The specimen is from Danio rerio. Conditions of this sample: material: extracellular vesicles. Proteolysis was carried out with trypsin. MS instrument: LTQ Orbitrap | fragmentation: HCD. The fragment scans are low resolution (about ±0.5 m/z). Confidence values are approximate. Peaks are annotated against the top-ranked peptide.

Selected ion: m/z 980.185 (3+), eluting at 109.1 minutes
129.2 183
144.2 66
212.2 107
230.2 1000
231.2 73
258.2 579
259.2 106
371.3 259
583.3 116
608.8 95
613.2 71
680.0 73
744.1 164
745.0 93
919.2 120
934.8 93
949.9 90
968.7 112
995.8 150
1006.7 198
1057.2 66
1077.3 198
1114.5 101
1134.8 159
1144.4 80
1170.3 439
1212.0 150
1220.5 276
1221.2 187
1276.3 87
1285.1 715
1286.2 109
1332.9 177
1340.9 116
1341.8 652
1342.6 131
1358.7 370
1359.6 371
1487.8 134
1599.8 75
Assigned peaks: y14 = 1358.7 | y14²⁺ = 680.0 | y15²⁺ +K = 744.1 | y16 +I = 1599.8 | y19²⁺ +NYI = 995.8 | y20²⁺ +Y = 1077.3 | y23²⁺ +TAN = 1220.5 | y24²⁺ +E = 1285.1 | b2 +(+57.02)-SL = 258.2 | b3 +I = 371.3 | y1-H2O = 129.2 | b5-H2O = 583.3 | a2 = 230.2 | y14 iso1 = 1359.6
Likeliest peptide: (+57.02)-SLIETANYNYIIKPSDSGALIAEATVK - speculative